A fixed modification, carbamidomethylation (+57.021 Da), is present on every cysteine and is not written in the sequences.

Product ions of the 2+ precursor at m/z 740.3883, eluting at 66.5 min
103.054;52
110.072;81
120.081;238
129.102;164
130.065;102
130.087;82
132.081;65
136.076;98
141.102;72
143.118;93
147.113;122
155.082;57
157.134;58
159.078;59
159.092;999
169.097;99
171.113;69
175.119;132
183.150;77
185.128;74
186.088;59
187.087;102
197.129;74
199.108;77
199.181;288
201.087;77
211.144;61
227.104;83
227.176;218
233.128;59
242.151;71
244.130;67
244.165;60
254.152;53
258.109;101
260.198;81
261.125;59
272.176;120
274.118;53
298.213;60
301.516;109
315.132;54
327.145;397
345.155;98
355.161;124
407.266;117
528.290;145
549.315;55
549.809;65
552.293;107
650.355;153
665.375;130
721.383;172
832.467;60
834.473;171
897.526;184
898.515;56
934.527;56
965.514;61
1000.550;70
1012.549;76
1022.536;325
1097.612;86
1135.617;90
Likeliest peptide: ASWLGMIAGADFIK, leaning, 70%; ASWLGMLAGADFIK, doubtful, 25%
I/L variants: identical fragment masses.
Measured neutral mass: 1478.762 Da
Fragment matches (top candidate): immonium F (120.081), y1-H2O (129.102), y1-NH3 (130.087), int(LG-CO) (143.118), y1 (147.113), int(IA-CO) (157.134), b2 (159.078), immonium W (159.092), int(LG) (171.113), int(IA) (185.128), int(IAG) (242.151), y2 (260.198), int(SW) (274.118), int(AGAD) (315.132), b3-H2O (327.145), b3 (345.155), y3 (407.266), y6 (650.355), y7 (721.383), y8 (834.473), y9 (965.514), y10 (1022.536), y11 (1135.617)

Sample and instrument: This sample is of Streptomyces peucetius subsp. caesius origin. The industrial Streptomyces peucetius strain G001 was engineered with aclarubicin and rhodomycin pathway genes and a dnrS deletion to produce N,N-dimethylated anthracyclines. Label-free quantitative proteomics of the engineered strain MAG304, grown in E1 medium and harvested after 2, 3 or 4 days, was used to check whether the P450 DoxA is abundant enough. Cleavage enzyme: trypsin. Fragmentation by HCD; spectra measured on Q Exactive HF.